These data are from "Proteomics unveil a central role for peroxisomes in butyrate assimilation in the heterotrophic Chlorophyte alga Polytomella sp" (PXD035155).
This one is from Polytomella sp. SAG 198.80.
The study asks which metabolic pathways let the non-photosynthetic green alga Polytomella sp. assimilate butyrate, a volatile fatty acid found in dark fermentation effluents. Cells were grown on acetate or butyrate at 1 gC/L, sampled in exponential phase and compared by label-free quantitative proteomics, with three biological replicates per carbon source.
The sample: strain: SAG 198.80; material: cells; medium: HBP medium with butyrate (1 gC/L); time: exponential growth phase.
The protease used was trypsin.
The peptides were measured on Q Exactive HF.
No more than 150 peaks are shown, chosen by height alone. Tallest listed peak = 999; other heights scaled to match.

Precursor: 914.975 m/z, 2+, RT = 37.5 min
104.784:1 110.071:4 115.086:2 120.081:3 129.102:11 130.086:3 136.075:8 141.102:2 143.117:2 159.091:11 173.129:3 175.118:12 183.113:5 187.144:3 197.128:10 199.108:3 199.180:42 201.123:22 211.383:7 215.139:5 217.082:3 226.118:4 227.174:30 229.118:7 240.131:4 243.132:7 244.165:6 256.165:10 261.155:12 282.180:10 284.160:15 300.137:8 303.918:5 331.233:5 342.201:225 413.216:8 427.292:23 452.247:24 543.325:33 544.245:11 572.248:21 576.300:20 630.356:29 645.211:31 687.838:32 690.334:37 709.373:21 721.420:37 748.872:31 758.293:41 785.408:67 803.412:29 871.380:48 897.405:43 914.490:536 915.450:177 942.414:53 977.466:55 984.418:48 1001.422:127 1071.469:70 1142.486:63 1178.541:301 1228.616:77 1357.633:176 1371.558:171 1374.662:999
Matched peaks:
129.102,y1-H2O
130.086,y1-NH3
197.128,int(PV)
199.180,a2
201.123,int(ID-CO)
227.174,b2
229.118,int(ID)
261.155,y2
284.160,int(PVS)
342.201,b3
572.248,int(PVSNC(pam))
576.300,y5
687.838,y12²⁺
690.334,y6
785.408,y7-H2O
977.466,y8
1178.541,y10
1357.633,y12-NH3
1374.662,y12
Call: LIDIPVSNC(pam)LNSDINK
Probability correct: 75%
Other possibilities: none in contention
Precursor neutral mass: 1827.935 Da